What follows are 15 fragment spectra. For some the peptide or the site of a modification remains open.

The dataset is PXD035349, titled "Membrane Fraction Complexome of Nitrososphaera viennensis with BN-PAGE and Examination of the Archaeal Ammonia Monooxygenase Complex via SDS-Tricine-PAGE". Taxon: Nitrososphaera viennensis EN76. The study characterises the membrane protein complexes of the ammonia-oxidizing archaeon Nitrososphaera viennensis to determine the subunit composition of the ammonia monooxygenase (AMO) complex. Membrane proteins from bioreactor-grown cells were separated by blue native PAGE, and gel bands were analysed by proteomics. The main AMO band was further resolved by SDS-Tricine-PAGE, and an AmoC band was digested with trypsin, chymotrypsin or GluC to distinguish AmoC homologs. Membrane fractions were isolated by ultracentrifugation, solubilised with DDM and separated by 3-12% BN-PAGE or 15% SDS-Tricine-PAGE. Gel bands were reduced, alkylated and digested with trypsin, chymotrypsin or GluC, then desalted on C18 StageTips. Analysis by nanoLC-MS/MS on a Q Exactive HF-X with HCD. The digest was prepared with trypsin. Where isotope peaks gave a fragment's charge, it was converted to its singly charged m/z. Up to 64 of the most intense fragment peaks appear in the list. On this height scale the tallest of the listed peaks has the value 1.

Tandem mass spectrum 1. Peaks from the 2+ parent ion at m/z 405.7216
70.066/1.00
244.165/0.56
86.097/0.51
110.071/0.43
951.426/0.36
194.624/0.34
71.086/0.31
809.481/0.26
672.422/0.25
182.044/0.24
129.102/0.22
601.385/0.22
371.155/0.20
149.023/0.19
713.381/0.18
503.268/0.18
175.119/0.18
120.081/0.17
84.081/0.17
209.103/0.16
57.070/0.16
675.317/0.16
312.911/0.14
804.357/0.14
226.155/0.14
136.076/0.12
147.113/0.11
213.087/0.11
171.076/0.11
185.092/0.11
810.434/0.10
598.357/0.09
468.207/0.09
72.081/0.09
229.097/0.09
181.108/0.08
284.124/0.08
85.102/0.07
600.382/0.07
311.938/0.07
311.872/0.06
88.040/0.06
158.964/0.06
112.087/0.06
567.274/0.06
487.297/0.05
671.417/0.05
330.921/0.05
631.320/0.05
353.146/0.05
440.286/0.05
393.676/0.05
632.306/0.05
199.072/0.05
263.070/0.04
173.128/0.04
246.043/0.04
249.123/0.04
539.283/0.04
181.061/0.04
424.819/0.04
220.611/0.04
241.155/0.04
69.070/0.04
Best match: PDASPVPK
Certainty: very high
Calculated mass: 809.4283 Da; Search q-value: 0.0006
Ions assigned:
70.066	P immonium
244.165	y(2)
129.102	y(1)-H2O
371.155	b(4)
713.381	y(7)
84.081	K-NH3 immonium
226.155	y(2)-H2O
147.113	y(1)
213.087	b(2)
185.092	a(2)
810.434	p
598.357	y(6)
468.207	b(5)
72.081	V immonium
284.124	b(3)
88.040	D immonium
567.274	b(6)
353.146	b(4)-H2O
440.286	y(4)
539.283	a(6)

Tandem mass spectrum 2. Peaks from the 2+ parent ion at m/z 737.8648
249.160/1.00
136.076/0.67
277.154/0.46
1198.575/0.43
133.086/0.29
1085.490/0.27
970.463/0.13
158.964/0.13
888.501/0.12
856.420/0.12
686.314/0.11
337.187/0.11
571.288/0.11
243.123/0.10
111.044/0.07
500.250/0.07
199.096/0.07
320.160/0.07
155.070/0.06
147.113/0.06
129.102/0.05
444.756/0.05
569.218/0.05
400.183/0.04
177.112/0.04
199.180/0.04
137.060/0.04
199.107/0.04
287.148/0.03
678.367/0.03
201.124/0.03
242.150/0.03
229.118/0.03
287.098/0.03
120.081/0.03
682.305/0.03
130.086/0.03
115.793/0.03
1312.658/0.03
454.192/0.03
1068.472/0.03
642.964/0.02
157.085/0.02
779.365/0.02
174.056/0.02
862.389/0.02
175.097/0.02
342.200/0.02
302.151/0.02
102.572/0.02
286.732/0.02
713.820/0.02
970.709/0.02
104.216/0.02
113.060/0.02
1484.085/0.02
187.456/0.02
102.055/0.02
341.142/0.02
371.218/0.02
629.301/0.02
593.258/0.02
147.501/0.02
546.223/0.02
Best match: YILDNGLDAYW[Trp->Kynurenin]K
Certainty: high
Calculated mass: 1473.7140 Da; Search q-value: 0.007
Ions assigned:
249.160	a(2)
136.076	Y immonium
277.154	b(2)
1198.575	y(10)
1085.490	y(9)
970.463	y(8)
856.420	y(7)
686.314	y(5)
337.187	y(2)
571.288	y(4)
500.250	y(3)
320.160	y(2)-NH3
147.113	y(1)
129.102	y(1)-H2O
400.183	int. LDNG
201.124	int. LD-CO
229.118	int. LD
287.098	int. DNG
130.086	y(1)-NH3
1068.472	y(9)-NH3
342.200	int. ILD

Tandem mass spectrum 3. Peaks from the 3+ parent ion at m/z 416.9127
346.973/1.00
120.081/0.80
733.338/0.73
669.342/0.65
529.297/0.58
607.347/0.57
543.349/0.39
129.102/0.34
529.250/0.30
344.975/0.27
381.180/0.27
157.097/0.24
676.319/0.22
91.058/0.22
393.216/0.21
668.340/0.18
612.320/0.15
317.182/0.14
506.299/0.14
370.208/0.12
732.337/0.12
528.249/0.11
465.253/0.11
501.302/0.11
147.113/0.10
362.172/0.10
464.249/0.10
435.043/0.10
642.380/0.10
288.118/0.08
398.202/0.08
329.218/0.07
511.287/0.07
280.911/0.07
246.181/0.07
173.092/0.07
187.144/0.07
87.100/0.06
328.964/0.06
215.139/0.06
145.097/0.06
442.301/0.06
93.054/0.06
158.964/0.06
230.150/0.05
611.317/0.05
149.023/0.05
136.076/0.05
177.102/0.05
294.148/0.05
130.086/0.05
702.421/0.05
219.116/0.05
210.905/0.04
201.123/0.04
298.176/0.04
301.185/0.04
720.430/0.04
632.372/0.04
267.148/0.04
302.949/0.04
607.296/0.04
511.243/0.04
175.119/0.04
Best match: KTADILTLM[Oxidation]VK
Certainty: very high
Calculated mass: 1247.7159 Da; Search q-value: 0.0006
Ions assigned:
529.297	b(5)
607.347	y(5)
543.349	y(5)-CH4SO
129.102	y(1)-H2O
393.216	y(3)
506.299	y(4)
501.302	a(5)
147.113	y(1)
362.172	int. TLM[Oxidation]
642.380	b(6)
288.118	int. TAD
398.202	b(4)-H2O
329.218	y(3)-CH4SO
511.287	b(5)-H2O
246.181	y(2)
442.301	y(4)-CH4SO
230.150	b(2)
130.086	y(1)-NH3
702.421	y(6)-H2O
301.185	b(3)
720.430	y(6)

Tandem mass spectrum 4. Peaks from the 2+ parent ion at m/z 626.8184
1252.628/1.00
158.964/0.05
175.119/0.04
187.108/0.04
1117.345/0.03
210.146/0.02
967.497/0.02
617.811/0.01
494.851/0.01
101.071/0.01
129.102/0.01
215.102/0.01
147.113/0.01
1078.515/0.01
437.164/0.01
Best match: VGEEAPFVGVAR plus a sodium ion in place of a proton (+21.982 Da), site not determined
Certainty: low
Ions assigned:
1252.628	p
175.119	y(1)
967.497	y(9)
617.811	p-H2O 2+
129.102	a(2)
1078.515	b(11)
437.164	b(4)

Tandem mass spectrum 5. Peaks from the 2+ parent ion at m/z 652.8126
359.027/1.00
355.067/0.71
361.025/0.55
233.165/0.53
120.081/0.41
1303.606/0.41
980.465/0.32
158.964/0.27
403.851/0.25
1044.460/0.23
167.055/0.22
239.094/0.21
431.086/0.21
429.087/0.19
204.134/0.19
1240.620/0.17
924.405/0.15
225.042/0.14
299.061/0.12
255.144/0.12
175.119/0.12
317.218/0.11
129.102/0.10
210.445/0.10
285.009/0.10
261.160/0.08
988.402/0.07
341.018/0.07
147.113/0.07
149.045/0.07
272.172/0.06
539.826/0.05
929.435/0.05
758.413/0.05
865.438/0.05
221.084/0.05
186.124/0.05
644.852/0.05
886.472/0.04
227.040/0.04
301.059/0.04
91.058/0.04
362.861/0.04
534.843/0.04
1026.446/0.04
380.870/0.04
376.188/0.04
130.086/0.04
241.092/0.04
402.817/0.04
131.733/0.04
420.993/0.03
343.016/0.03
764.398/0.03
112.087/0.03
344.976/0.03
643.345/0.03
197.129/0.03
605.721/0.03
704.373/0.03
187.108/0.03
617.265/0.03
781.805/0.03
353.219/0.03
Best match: FIDTNIM[Oxidation]DIGK with a sodium ion in place of a proton (+21.982 Da) (unlocalised)
Certainty: moderate
Ions assigned:
233.165	a(2)
120.081	F immonium
980.465	y(9)-CH4SO
1044.460	y(9)
204.134	y(2)
924.405	b(8)-CH4SO
317.218	y(3)
129.102	y(1)-H2O
261.160	b(2)
988.402	b(8)
147.113	y(1)
929.435	y(8)
865.438	y(8)-CH4SO
186.124	y(2)-H2O
1026.446	y(9)-H2O
376.188	b(3)
130.086	y(1)-NH3
187.108	y(2)-NH3

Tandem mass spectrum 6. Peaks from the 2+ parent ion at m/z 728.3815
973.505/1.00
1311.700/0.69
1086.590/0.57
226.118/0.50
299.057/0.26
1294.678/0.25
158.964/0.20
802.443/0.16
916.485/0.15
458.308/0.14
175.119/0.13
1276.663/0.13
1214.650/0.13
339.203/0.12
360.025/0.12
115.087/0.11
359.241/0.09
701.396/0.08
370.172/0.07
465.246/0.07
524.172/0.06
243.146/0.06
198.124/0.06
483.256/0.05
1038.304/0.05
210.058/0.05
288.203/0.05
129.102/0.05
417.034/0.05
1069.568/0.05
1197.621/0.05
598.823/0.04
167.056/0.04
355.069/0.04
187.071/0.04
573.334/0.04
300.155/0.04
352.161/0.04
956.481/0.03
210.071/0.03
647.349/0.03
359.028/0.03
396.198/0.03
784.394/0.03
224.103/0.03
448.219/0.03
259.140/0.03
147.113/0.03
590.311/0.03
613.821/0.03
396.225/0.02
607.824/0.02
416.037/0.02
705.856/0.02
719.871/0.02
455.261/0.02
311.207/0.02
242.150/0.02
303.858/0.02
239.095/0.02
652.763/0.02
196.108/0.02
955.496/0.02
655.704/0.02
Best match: GSPQLGNTQDVALR
Certainty: very high
Calculated mass: 1454.7478 Da; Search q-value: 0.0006
Ions assigned:
973.505	y(9)
1311.700	y(12)
1086.590	y(10)
226.118	int. PQ
1294.678	y(12)-NH3
802.443	y(7)
916.485	y(8)
458.308	y(4)
175.119	y(1)
1214.650	y(11)
339.203	int. PQL
359.241	y(3)
701.396	y(6)
370.172	b(4)
465.246	b(5)-H2O
198.124	int. PQ-CO
483.256	b(5)
288.203	y(2)
1069.568	y(10)-NH3
1197.621	y(11)-NH3
598.823	y(11)-H2O 2+
573.334	y(5)
352.161	b(4)-H2O
956.481	y(9)-NH3
647.349	y(12)-H2O 2+
224.103	b(3)-H2O
396.225	int. PQLG
607.824	y(11) 2+
719.871	p-NH3 2+
455.261	a(5)
242.150	int. QL
955.496	y(9)-H2O

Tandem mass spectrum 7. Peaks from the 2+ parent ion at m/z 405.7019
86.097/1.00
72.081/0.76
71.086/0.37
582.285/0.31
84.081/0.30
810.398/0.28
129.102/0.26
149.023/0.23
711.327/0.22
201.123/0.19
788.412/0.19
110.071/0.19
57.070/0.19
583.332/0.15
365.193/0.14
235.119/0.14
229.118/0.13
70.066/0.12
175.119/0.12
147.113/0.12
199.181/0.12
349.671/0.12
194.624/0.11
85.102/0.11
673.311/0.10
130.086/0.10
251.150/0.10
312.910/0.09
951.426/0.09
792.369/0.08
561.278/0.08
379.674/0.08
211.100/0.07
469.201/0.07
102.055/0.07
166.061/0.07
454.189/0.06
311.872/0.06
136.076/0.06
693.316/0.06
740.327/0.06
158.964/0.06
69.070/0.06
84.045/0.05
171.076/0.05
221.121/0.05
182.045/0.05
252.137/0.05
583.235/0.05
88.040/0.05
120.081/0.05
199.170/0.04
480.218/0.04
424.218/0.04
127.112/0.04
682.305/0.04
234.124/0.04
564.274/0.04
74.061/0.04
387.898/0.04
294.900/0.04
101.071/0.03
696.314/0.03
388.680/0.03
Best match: VEIGAGDK and a sodium ion in place of a proton (+21.982 Da), position not fixed by the fragments
Certainty: high
Ions assigned:
86.097	L/I immonium
72.081	V immonium
582.285	y(6)
84.081	K-NH3 immonium
810.398	p
129.102	y(1)-H2O
711.327	y(7)
201.123	a(2)
229.118	b(2)
147.113	y(1)
130.086	y(1)-NH3
469.201	y(5)
102.055	E immonium
693.316	y(7)-H2O
84.045	E-H2O immonium
564.274	y(6)-H2O

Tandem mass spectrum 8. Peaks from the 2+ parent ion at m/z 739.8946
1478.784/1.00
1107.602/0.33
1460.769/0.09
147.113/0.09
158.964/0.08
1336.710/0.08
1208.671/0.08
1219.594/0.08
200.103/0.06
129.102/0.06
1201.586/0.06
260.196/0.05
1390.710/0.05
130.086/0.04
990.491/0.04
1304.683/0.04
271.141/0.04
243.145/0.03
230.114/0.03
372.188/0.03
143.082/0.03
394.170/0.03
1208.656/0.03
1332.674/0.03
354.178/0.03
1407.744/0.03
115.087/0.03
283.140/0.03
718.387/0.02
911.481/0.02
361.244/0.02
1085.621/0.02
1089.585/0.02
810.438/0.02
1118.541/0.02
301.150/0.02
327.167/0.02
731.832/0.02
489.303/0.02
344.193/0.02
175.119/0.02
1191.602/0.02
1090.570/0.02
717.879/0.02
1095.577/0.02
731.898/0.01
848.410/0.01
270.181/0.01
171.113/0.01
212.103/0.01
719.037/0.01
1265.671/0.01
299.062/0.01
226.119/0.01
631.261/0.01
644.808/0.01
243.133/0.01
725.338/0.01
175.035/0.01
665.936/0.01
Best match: AAGATPVTGLEQTLK plus a sodium ion in place of a proton (+21.982 Da), site not determined
Certainty: high
Ions assigned:
1478.784	p
1107.602	y(10)
147.113	y(1)
1336.710	y(13)
1219.594	b(13)
200.103	b(3)
129.102	y(1)-H2O
1201.586	b(13)-H2O
260.196	y(2)
1390.710	y(14)-NH3
130.086	y(1)-NH3
990.491	b(11)
1304.683	a(14)
271.141	b(4)
243.145	a(4)
230.114	int. QT
372.188	b(5)
143.082	b(2)
1208.656	y(11)
1332.674	b(14)
354.178	b(5)-H2O
1407.744	y(14)
115.087	a(2)
911.481	y(8)
361.244	y(3)
1089.585	y(10)-H2O
810.438	y(7)
1118.541	b(12)
301.150	int. AGAT
327.167	int. GATP
489.303	y(4)
344.193	a(5)
1191.602	a(13)
1090.570	y(10)-NH3
171.113	int. GL
212.103	int. QT-H2O

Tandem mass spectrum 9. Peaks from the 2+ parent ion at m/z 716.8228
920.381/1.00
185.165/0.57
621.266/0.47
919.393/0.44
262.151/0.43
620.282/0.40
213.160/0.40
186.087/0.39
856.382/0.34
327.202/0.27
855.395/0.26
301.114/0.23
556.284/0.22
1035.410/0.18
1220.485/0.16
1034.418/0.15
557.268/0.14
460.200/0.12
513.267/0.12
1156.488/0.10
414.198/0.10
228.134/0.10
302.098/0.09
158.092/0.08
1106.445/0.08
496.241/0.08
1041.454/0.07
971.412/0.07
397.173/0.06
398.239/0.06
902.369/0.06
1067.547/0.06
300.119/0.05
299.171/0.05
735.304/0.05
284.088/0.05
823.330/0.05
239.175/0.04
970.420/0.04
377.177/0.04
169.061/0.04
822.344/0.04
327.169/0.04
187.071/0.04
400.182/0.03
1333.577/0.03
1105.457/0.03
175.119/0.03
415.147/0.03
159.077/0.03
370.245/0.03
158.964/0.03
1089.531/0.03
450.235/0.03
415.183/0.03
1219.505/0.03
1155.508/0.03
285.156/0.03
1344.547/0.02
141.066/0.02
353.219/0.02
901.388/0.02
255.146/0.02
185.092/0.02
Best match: VLNADPSDPM[Oxidation]N[Deamidated]SR
Certainty: high
Calculated mass: 1431.6300 Da; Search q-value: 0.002
Ions assigned:
920.381	y(8)
185.165	a(2)
621.266	y(5)
262.151	y(2)
213.160	b(2)
186.087	int. NA
856.382	y(8)-CH4SO
327.202	b(3)
301.114	int. NAD
1035.410	y(9)
1220.485	y(11)
557.268	y(5)-CH4SO
513.267	b(5)
1156.488	y(11)-CH4SO
414.198	int. LNAD
228.134	int. LN
158.092	y(1)-NH3
1106.445	y(10)
496.241	b(5)-NH3
971.412	y(9)-CH4SO
397.173	int. PSDP
398.239	b(4)
902.369	y(8)-H2O
300.119	int. DPS
299.171	int. LNA
823.330	y(7)
377.177	y(3)
187.071	int. AD
1333.577	y(12)
175.119	y(1)
415.147	int. DPSD
159.077	int. AD-CO
370.245	a(4)
185.092	int. PS

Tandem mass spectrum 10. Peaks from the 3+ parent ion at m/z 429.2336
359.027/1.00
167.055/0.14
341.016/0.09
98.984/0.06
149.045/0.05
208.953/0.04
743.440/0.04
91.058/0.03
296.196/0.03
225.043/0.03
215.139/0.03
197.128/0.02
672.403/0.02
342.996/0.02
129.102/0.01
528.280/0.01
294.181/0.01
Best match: ITKDDAIAYFK at M+1
Certainty: high
Calculated mass: 1283.6762 Da; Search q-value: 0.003
Ions assigned:
215.139	b(2)
197.128	b(2)-H2O
129.102	y(1)-H2O
528.280	y(4)
294.181	y(2)

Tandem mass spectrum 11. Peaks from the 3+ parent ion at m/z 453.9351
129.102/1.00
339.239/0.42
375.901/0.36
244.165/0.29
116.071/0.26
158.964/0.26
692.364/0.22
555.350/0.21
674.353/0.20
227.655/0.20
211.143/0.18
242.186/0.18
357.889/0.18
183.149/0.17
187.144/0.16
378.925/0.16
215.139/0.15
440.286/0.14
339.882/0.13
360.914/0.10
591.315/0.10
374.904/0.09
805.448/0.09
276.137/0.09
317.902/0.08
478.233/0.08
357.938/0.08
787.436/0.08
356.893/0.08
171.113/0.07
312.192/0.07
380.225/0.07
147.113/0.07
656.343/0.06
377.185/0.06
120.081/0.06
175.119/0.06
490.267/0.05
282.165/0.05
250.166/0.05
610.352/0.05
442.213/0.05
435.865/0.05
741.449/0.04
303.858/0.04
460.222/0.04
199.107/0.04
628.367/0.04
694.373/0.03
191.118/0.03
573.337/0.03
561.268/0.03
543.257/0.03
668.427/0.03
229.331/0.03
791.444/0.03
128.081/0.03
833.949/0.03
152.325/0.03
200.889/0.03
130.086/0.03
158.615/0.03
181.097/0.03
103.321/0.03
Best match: M[Oxidation]KTTLTLTPLKP
Certainty: very high
Calculated mass: 1358.7843 Da; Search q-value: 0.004
Ions assigned:
339.239	y(3)-H2O
244.165	y(2)
116.071	y(1)
692.364	b(6)
555.350	y(5)
674.353	b(6)-H2O
227.655	y(4) 2+
440.286	int. TPLK
591.315	b(5)
805.448	b(7)
276.137	b(2)
478.233	b(4)
787.436	b(7)-H2O
312.192	int. LTP
377.185	b(3)
741.449	b(7)-CH4SO
460.222	b(4)-H2O
628.367	b(6)-CH4SO
668.427	y(6)

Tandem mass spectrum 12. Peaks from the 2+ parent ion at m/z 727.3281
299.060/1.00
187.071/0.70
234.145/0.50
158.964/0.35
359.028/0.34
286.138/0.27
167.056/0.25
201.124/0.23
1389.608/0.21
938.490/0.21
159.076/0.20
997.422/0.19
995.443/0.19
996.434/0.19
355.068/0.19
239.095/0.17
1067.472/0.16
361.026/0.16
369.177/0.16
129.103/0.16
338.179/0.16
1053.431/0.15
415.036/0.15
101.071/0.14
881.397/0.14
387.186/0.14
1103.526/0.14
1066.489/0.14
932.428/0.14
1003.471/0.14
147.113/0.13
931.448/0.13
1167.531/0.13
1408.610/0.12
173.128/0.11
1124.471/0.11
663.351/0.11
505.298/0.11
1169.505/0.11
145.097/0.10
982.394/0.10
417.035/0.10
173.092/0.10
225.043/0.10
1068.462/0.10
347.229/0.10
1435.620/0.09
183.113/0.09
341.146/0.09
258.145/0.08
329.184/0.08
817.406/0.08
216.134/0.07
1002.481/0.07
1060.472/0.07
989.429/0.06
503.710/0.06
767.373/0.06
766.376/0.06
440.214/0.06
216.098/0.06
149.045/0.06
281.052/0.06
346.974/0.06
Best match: GEVTAN[Deamidated]DM[Oxidation]NSAISK
Certainty: high
Calculated mass: 1452.6402 Da; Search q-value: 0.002
Ions assigned:
187.071	b(2)
234.145	y(2)
286.138	b(3)
159.076	a(2)
996.434	y(9)
1067.472	y(10)
369.177	b(4)-H2O
129.103	y(1)-H2O
881.397	y(8)
387.186	b(4)
932.428	y(9)-CH4SO
1003.471	y(10)-CH4SO
147.113	y(1)
505.298	y(5)
347.229	y(3)
258.145	a(3)
817.406	y(8)-CH4SO
216.134	y(2)-H2O
766.376	y(7)
440.214	b(5)-H2O

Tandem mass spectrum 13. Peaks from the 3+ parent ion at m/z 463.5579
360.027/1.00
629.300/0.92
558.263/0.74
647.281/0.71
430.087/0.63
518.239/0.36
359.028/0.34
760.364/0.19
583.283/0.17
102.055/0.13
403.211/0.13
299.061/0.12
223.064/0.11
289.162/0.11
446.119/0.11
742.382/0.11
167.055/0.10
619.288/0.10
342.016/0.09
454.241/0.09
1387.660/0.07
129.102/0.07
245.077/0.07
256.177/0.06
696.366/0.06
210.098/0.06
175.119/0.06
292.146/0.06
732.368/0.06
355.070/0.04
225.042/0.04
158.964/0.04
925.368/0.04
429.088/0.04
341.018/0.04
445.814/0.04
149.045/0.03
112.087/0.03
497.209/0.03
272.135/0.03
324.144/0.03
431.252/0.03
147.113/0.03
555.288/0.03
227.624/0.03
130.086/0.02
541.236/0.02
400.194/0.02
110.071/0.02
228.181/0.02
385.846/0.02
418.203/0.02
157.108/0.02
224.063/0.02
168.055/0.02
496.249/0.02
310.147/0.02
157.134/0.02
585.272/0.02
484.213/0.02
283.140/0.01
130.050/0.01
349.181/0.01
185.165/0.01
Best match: RVM[Oxidation]DELAGT[Dehydrated]ENR
Certainty: moderate
Other possibilities: RVM[Oxidation]DELAGTE[Dehydrated]NR (very low)
The fragments leave the site open.
Ions assigned, assuming the first:
629.300	y(6)
558.263	y(5)
647.281	b(5)
518.239	b(4)
760.364	b(6)
583.283	b(5)-CH4SO
102.055	E immonium
403.211	b(3)
289.162	y(2)
742.382	y(7)
619.288	a(5)
454.241	b(4)-CH4SO
245.077	int. DE
256.177	b(2)
696.366	b(6)-CH4SO
175.119	y(1)
732.368	a(6)
112.087	R-NH3 immonium
272.135	y(2)-NH3
324.144	b(5) 2+
541.236	y(5)-NH3
400.194	y(3)-H2O
228.181	a(2)
418.203	y(3)
157.108	y(1)-H2O
484.213	y(4)-NH3

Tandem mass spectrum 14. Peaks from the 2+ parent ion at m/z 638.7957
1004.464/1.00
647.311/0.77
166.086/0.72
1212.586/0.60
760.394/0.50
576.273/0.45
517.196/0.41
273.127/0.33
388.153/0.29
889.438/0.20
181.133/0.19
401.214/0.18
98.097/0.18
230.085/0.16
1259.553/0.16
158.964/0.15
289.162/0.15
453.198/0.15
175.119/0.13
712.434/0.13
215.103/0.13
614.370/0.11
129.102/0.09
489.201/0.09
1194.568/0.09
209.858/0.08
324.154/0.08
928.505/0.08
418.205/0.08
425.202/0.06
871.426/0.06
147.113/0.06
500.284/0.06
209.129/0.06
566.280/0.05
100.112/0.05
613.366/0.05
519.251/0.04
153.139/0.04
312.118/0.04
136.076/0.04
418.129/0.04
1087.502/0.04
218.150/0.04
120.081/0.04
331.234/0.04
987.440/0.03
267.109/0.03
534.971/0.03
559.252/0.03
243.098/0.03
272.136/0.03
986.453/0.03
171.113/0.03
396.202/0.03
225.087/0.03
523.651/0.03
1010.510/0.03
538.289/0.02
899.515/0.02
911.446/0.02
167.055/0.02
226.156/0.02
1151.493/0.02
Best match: [Delta:H(2)C(2)]-VM[Oxidation]DELAGTENR
Certainty: high
Calculated mass: 1275.5765 Da; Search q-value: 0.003
Ions assigned:
1004.464	y(9)
647.311	y(6)
760.394	y(7)
576.273	y(5)
517.196	b(4)
273.127	b(2)
388.153	b(3)
889.438	y(8)
98.097	a(1)
289.162	y(2)
453.198	b(4)-CH4SO
175.119	y(1)
489.201	a(4)
324.154	b(3)-CH4SO
418.205	y(3)
871.426	y(8)-H2O
209.129	b(2)-CH4SO
566.280	b(5)-CH4SO
519.251	y(4)
1087.502	y(10)-CH4SO
987.440	y(9)-NH3
559.252	y(5)-NH3
272.136	y(2)-NH3
986.453	y(9)-H2O
1151.493	y(10)

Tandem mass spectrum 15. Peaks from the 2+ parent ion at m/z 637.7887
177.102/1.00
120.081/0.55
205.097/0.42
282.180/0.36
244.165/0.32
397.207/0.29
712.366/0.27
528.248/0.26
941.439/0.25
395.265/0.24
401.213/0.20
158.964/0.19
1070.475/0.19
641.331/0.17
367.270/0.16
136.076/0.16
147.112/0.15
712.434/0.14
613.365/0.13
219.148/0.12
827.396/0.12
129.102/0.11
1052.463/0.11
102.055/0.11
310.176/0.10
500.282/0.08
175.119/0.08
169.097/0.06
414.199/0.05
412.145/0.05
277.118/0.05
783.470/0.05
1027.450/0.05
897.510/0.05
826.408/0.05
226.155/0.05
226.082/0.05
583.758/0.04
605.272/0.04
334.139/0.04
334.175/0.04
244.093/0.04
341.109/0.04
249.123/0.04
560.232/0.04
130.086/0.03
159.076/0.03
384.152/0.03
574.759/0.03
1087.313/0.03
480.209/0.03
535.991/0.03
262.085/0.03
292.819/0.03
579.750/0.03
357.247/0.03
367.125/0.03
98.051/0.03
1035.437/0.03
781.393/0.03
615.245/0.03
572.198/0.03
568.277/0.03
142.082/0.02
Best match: GFENN[Deamidated]ALMSYK
Certainty: moderate
Other possibilities: GFEN[Deamidated]NALMSYK (very low)
The fragments leave the site open.
Ions assigned, assuming the first:
177.102	a(2)
120.081	F immonium
205.097	b(2)
397.207	y(3)
712.366	y(6)
528.248	y(4)
941.439	y(8)
1070.475	y(9)
641.331	y(5)
136.076	Y immonium
147.112	y(1)
827.396	y(7)
129.102	y(1)-H2O
1052.463	y(9)-H2O
102.055	E immonium
310.176	y(2)
414.199	y(7) 2+
277.118	int. FE
226.082	int. EN-H2O
334.139	b(3)
244.093	int. EN
249.123	int. FE-CO
130.086	y(1)-NH3